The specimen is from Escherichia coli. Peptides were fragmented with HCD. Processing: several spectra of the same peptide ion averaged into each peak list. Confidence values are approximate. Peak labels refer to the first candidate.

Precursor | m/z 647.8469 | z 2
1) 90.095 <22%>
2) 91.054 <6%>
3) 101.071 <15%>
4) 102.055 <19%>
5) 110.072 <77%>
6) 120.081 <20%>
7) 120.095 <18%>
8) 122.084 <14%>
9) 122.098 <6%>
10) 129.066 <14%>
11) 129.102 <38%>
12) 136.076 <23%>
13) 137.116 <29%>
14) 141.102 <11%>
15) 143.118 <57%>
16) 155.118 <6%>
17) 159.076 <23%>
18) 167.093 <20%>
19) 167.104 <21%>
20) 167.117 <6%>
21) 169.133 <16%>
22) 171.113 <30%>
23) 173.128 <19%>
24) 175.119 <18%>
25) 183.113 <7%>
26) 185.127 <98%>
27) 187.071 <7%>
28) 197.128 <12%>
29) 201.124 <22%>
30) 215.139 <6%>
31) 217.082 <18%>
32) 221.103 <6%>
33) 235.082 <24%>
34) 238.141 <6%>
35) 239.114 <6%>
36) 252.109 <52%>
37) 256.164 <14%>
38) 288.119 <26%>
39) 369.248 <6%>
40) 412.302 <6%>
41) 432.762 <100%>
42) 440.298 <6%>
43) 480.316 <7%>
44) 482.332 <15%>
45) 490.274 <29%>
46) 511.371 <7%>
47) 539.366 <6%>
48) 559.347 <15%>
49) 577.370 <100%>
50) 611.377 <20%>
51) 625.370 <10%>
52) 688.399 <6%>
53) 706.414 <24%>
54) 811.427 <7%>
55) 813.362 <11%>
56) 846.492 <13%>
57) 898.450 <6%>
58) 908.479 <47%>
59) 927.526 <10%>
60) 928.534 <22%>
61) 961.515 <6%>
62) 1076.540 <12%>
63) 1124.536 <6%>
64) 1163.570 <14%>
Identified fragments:
y1 185.13
y2 256.16
y3 369.25
y4 482.33
y5 611.38
y7++ 432.76
y8++ 490.27
b2 201.12
b7 813.36
y1-H2O 167.12
b2-H2O 183.11
a2 173.13
imm(E) 102.06
Top candidate: LSDDSR[Label:13C(6)15N(4)]ELLAR[Label:13C(6)15N(4)] (almost certain, 99%)
Theoretical neutral mass: 1293.6792 Da
Matched intensity: 27%
Bonds covered: 8 of 10
Protein match: ATP phosphoribosyltransferase (hisG, P60757)
Protein's organism: Escherichia coli